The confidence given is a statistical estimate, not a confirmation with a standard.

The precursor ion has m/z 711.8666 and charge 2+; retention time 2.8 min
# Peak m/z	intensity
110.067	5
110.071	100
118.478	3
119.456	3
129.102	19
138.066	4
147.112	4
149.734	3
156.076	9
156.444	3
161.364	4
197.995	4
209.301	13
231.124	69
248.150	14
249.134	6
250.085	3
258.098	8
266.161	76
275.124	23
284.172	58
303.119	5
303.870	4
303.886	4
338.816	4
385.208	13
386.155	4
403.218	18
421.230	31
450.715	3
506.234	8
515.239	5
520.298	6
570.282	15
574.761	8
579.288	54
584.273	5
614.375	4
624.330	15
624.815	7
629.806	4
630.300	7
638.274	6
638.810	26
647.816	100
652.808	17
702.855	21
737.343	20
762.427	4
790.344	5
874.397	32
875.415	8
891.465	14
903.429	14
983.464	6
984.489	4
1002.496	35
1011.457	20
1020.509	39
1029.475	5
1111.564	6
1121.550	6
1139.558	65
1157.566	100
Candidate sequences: {"KHHEEEIVHHK": "99%"}
Modifications: none
Calculated mass: 1421.7164 Da
Error: +1.6 ppm
Protein: ATPase inhibitor, mitochondrial (ATP5IF1, Q9UII2)
Location: 72-82
Species: Homo sapiens
Measured neutral mass: 1421.719 Da
Fragment matches: 110.071 = imm H, 129.102 = y1-H2O+, 147.112 = y1+, 248.150 = b2-H2O+, 249.134 = b2-NH3+, 266.161 = b2+, 275.124 = int. HH, 284.172 = y2+, 385.208 = b3-H2O+, 403.218 = b3+, 421.230 = y3+, 515.239 = b4-NH3+, 520.298 = y4+, 570.282 = b9++, 579.288 = y9++, 629.806 = b10-H2O++, 630.300 = b10-NH3++, 638.810 = b10++, 647.816 = y10++, 702.855 = parent-H2O++, 762.427 = y6+, 790.344 = b6+, 891.465 = y7+, 903.429 = b7+, 984.489 = b8-H2O+, 1002.496 = b8+, 1020.509 = y8+, 1111.564 = a9+, 1121.550 = b9-H2O+, 1139.558 = b9+, 1157.566 = y9+

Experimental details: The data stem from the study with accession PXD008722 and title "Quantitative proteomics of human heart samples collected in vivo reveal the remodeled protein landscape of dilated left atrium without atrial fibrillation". Material from Homo sapiens was analysed. Sample conditions: material: right atrium biopsy; clinical group: mitral valve regurgitation; fraction: 5. Proteolysis: trypsin. MS instrument: Q Exactive | fragmentation: HCD.